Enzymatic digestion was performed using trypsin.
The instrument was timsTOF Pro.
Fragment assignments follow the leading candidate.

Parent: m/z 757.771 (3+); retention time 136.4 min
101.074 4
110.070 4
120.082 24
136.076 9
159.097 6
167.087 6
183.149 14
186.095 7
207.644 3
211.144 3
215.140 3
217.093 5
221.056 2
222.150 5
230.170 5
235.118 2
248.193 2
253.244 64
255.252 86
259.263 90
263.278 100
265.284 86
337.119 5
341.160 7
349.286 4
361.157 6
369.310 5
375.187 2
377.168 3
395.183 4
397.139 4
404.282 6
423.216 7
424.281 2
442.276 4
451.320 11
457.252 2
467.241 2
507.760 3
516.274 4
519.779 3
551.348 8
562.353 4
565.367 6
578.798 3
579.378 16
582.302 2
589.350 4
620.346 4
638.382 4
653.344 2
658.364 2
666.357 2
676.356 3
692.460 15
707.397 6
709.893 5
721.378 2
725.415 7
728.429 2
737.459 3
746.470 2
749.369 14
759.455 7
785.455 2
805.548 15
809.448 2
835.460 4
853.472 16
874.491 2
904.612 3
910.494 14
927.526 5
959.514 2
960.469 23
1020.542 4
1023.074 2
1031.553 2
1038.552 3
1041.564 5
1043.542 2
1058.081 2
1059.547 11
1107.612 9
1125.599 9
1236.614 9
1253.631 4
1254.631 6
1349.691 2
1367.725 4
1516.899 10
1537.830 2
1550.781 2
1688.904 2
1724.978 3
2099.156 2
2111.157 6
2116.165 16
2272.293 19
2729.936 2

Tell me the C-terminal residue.
Residue: lysine (K).

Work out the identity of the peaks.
[(120.082, "imm F"), (404.282, "b1"), (451.320, "y1"), (551.348, "b2"), (562.353, "y2-NH3"), (565.367, "y7-NH3^2+"), (579.378, "y2"), (638.382, "b3"), (692.460, "y3"), (707.397, "b4-H2O"), (725.415, "b4"), (805.548, "y4"), (835.460, "b5-H2O"), (853.472, "b5"), (904.612, "y5"), (910.494, "b6"), (1020.542, "b7-H2O"), (1038.552, "b7"), (1236.614, "b9-H2O"), (1254.631, "b9"), (1349.691, "b10-H2O"), (1367.725, "b10")]

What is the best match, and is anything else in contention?
  (tmtpro)-VFSSQGQSELVLLQK(tmtpro), fairly high, 90%

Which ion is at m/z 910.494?
The peak at m/z 910.494 is b6: the first 6 residues (VFSSQG), charge 1+.